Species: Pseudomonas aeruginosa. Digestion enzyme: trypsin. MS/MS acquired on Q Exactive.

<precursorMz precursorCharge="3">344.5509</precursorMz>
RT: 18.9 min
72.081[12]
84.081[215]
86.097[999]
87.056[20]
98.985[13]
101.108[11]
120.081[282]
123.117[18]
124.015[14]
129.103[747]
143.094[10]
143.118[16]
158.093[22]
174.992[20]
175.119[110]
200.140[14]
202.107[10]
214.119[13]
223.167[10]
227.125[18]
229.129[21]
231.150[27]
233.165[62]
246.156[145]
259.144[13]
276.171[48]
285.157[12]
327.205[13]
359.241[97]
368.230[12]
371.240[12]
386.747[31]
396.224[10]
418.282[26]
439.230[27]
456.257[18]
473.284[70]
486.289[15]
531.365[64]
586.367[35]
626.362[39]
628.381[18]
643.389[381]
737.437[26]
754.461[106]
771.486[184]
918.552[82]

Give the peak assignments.
84.081	imm K-NH3
86.097	imm L/I
87.056	imm N
101.108	imm K
120.081	imm F
158.093	y1-NH3
175.119	y1
229.129	y2-NH3
233.165	a2
246.156	y2
276.171	internal-FK
285.157	internal-GLN
359.241	y3
456.257	y4-NH3
473.284	y4
586.367	y5
626.362	y6-NH3
643.389	y6
754.461	y7-NH3
771.486	y7
918.552	y8

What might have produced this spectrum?
LFKGLNLAR (almost certain)

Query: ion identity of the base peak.
The peak at m/z 86.097 is the ion imm L/I, which here means the immonium ion of leucine or isoleucine.